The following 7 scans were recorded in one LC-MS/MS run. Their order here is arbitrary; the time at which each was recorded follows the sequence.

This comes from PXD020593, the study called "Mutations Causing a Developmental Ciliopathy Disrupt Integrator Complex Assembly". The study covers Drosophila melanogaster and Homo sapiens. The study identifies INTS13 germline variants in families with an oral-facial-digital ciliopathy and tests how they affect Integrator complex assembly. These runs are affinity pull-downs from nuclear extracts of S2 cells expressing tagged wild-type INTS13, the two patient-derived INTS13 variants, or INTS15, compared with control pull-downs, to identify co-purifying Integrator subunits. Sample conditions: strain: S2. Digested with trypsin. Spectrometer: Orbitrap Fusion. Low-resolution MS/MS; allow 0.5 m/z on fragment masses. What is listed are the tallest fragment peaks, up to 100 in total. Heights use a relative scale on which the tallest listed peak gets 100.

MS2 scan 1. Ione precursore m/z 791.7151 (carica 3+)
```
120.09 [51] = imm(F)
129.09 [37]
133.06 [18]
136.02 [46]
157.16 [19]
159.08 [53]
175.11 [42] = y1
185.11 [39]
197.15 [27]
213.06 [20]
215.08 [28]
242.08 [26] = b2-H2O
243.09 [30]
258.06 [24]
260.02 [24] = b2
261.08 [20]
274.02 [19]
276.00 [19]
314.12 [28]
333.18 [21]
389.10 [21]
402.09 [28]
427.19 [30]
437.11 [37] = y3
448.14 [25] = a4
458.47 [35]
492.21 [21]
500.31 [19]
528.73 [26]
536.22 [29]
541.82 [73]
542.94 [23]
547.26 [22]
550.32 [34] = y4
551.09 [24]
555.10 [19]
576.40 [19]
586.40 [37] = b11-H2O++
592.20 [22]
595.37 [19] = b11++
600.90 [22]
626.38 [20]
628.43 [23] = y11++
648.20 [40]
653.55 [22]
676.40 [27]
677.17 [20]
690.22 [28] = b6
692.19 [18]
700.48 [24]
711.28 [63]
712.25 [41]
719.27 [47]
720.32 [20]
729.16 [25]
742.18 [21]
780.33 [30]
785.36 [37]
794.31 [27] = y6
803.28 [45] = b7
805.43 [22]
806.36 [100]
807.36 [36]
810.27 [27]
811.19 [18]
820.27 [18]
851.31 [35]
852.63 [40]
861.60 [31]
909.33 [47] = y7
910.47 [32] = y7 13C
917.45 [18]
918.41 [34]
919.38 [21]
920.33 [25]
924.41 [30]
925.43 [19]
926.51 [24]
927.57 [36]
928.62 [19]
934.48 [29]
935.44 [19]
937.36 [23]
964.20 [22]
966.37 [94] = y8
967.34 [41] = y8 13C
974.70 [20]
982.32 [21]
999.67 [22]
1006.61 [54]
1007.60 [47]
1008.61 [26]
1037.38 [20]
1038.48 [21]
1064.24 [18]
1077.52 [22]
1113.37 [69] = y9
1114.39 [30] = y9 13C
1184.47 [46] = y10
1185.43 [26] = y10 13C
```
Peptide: VC(+57.02)DTTLLLTTAAFGDDEIFDR
Match confidence: very strong, 99%
Elution time: 36.3 minutes

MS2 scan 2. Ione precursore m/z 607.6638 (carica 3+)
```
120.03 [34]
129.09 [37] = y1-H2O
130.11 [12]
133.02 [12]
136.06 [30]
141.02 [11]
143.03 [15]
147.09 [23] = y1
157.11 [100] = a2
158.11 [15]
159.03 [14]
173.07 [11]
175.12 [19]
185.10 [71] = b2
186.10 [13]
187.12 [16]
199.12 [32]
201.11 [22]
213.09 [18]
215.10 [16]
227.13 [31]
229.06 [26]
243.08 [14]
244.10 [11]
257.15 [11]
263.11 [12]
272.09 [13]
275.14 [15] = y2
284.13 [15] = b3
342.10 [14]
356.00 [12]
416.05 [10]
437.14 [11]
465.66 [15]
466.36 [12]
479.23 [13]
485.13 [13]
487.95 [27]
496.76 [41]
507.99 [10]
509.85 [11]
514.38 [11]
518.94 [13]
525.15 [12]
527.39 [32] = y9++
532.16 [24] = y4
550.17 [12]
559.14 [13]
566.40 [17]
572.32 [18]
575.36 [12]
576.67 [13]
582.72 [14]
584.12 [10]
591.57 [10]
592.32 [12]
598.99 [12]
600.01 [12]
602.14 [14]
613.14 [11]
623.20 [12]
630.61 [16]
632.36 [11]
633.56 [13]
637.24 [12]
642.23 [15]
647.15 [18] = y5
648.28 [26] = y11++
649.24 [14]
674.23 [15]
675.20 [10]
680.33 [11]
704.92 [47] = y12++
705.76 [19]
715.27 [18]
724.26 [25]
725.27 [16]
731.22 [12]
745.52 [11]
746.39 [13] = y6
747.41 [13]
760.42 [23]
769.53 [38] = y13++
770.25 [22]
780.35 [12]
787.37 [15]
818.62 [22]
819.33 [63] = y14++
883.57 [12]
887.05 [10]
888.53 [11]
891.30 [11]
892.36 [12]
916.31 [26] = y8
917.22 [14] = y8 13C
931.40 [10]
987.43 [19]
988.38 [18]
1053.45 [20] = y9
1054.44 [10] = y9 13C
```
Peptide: ALVEIIEHGLVDEQQK
Match confidence: very strong, 99%
Elution time: 26.9 minutes

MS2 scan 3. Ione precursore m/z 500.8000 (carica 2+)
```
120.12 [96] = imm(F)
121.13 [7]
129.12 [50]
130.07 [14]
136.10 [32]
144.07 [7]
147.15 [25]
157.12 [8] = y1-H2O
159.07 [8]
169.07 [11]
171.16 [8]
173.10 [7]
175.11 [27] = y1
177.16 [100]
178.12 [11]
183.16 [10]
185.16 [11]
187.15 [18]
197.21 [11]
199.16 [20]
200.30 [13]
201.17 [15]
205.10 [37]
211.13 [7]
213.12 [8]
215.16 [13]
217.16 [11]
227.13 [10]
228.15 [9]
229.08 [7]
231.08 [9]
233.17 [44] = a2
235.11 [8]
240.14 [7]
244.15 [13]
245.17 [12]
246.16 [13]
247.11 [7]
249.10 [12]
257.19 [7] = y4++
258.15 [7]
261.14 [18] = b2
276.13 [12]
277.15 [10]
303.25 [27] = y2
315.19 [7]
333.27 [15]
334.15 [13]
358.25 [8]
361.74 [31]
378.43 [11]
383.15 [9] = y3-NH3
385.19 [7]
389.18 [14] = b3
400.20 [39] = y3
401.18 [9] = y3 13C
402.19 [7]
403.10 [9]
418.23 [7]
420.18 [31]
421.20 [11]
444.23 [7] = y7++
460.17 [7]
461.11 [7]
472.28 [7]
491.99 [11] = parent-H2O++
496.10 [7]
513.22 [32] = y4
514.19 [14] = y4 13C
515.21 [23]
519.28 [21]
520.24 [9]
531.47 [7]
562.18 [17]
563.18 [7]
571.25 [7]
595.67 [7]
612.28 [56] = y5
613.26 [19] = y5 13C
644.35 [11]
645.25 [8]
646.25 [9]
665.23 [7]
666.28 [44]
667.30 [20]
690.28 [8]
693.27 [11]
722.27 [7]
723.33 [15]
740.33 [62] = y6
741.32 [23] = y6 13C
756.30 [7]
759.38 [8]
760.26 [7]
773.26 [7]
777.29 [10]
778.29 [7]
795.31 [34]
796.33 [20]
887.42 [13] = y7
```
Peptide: IFQVLPQR
Match confidence: very strong, 99%
Elution time: 21.2 minutes

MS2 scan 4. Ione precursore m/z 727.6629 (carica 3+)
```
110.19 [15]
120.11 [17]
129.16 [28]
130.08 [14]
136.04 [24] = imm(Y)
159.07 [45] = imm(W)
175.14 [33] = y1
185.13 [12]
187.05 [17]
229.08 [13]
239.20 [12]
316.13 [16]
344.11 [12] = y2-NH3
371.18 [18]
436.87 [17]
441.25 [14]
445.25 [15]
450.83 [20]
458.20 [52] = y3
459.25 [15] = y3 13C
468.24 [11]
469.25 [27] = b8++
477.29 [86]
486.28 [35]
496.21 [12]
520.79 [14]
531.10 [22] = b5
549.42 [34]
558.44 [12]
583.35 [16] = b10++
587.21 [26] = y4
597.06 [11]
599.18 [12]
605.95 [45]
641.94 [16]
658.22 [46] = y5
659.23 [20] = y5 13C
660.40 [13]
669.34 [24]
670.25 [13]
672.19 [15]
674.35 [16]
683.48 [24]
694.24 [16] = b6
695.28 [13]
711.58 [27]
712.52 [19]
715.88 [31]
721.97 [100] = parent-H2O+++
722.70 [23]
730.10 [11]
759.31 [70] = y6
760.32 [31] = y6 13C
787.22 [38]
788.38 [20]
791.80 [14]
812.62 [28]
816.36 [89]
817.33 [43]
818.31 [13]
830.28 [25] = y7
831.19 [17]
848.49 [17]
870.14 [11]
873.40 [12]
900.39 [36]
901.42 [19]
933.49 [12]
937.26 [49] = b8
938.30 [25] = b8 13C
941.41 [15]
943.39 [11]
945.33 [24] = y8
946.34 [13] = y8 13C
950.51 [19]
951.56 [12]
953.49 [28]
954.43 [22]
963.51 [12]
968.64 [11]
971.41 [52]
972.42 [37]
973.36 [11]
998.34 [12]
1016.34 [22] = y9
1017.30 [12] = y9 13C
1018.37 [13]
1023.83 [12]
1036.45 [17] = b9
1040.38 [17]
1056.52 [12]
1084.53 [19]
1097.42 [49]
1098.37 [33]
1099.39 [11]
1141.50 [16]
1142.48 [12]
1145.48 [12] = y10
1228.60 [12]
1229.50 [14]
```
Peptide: KEASDYQDVEADATAEPWR
Match confidence: very strong, 99%
Elution time: 20.8 minutes

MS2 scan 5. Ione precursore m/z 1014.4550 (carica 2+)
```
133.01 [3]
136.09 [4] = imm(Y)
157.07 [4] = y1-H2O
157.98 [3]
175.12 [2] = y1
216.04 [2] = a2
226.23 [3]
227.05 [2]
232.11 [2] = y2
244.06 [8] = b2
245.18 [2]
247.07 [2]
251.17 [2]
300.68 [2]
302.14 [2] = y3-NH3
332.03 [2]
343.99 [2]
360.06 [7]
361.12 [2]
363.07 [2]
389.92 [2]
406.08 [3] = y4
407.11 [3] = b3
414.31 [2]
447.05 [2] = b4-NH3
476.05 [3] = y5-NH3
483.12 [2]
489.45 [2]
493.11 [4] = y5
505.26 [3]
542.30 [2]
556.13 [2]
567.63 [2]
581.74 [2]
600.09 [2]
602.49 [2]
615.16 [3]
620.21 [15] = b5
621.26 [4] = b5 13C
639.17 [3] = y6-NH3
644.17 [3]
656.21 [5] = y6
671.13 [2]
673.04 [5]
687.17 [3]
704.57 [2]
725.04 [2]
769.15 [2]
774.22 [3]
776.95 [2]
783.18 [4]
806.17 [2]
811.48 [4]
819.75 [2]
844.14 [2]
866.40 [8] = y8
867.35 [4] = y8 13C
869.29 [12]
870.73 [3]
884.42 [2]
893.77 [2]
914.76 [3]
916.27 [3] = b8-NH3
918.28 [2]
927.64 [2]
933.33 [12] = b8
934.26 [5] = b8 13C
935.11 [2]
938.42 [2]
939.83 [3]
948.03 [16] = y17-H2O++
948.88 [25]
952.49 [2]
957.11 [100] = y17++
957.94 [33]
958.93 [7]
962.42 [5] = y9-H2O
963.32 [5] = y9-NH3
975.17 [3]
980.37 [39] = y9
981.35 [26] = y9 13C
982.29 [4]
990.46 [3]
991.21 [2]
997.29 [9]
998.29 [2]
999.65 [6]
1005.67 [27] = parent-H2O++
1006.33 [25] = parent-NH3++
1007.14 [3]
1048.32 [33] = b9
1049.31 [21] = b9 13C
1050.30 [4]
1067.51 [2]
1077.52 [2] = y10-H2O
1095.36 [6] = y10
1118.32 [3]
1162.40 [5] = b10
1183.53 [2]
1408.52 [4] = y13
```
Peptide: DQYGRPSEDNPLYSSSGR
Match confidence: very strong, 99%
Elution time: 16.8 minutes

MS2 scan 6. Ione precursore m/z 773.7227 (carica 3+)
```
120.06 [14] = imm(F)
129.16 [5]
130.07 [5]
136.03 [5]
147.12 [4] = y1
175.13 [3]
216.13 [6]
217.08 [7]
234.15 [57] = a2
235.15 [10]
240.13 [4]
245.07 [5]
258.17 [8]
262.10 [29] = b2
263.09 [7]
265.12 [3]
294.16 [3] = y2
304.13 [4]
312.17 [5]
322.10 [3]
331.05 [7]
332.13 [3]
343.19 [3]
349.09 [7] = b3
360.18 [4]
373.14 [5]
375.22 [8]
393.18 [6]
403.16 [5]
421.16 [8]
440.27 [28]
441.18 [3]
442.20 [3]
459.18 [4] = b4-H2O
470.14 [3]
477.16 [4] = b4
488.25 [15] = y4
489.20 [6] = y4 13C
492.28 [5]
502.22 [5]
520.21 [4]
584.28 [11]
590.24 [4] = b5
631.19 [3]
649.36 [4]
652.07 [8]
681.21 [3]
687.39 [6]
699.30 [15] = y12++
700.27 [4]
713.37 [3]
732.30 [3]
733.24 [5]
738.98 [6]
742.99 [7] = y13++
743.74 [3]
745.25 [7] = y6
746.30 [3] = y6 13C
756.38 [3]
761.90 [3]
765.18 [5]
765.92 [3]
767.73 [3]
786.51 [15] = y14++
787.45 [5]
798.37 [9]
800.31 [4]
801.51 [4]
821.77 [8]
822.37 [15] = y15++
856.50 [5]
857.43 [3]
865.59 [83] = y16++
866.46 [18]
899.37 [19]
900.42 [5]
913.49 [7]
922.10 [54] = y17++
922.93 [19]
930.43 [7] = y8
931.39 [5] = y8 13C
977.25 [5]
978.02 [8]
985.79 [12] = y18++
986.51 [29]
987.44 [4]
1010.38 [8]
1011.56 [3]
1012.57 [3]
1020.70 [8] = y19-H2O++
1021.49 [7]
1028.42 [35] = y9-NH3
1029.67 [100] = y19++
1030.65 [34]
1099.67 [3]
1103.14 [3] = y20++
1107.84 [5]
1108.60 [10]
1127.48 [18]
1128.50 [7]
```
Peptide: NFSQLSASSVRPDGKPC(+57.02)PPFK
Match confidence: very strong, 99%
Elution time: 19.1 minutes

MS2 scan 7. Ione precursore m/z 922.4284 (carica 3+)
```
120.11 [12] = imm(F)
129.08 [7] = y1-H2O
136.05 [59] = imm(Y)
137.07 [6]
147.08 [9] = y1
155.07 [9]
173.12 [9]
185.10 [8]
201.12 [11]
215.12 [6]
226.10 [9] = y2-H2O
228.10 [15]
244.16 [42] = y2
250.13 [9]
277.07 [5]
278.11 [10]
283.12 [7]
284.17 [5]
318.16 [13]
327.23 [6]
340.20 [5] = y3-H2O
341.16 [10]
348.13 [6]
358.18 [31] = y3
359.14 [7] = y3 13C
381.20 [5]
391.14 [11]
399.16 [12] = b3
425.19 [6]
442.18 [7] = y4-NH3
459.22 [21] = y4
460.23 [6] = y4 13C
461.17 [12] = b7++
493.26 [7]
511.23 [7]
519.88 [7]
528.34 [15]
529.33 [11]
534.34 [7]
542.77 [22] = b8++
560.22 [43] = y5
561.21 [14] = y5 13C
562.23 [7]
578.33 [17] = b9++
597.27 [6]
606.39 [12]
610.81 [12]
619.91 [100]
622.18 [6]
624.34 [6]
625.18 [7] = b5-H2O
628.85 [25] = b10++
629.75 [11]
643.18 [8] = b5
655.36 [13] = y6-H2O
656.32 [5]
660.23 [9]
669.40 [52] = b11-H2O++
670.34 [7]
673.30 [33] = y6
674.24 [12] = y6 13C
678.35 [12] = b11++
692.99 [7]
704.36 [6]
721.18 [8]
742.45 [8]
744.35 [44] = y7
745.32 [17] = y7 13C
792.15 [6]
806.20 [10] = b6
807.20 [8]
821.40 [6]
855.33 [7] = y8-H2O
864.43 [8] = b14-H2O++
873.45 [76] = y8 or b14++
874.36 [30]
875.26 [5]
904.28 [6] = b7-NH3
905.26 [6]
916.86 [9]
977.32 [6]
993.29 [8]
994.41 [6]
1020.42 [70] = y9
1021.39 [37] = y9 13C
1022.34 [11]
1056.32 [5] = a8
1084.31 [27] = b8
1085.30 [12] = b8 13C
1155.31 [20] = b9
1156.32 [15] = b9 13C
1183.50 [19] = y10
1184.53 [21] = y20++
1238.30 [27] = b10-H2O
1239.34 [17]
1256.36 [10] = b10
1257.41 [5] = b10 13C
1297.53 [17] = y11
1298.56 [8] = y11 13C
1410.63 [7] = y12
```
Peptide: NFHEDYDYATVLNYFEALTTNPK
Match confidence: very strong, 99%
Elution time: 36.6 minutes